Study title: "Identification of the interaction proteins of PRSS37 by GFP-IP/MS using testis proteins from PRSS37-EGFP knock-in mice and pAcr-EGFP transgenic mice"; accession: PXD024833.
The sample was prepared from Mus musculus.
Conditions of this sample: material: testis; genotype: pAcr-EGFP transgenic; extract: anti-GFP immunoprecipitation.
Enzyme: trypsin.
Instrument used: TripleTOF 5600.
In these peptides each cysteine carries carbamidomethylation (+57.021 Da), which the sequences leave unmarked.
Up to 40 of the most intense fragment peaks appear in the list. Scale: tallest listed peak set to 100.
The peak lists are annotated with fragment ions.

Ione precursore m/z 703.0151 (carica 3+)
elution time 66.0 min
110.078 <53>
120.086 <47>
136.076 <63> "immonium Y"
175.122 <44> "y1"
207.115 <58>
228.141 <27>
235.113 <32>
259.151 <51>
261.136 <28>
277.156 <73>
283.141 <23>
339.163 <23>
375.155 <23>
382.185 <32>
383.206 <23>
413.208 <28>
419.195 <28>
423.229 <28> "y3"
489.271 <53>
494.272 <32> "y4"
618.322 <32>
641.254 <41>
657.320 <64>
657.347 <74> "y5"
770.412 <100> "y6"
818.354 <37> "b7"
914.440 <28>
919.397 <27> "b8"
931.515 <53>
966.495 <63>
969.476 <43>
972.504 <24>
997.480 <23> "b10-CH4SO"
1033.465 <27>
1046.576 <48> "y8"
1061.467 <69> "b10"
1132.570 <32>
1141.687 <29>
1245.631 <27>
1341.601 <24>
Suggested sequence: M(ox)LDDRGNTAAYLLYAFTR - high
Chemical formula: C93H143N25O29S | Monoisotopic mass: 2106.0204 Da | Intensity explained: 33% | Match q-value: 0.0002 | Protein's organism: Mus musculus | Observed mass: 2106.023 Da | Order not fixed by the main ion series: M1-N7, Y11-L12, F16-T17